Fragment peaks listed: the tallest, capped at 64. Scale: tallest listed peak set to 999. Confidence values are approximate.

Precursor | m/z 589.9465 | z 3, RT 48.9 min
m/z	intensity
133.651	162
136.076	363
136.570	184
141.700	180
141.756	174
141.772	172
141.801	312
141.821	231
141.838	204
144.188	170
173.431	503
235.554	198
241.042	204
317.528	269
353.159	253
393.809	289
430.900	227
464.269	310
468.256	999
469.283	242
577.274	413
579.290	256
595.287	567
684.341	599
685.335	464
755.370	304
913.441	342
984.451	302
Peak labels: 136.076 [Imm-Y], 353.159 [internal HNT], 468.256 [y4], 577.274 [b5-H2O], 579.290 [y5-H2O], 595.287 [b5], 755.370 [y7], 913.441 [y9]
Peptide matches:
1) ELHNTPYGTASEPSEK[+8.0142], probability 90%
Theoretical neutral mass: 1766.8203 Da
Bond coverage: 4 of 15
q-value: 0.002
Protein match: BTB/POZ domain-containing protein KCTD5 (KCTD5, Q9NXV2)
Position in protein: 208-223
Protein's organism: Homo sapiens
Order not fixed by the main ion series: E1-T5, P6-Y7, G8-T9, A10-E12, P13-K16

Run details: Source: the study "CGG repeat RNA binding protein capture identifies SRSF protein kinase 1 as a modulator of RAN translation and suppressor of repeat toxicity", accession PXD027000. The sample under study is from Homo sapiens. Sample conditions: strain: HEK293T; material: cells; extract: FLAG pull-down of PP7-tagged RNA. Digestion: trypsin. Tandem mass spectra were obtained on Orbitrap Fusion by means of HCD fragmentation.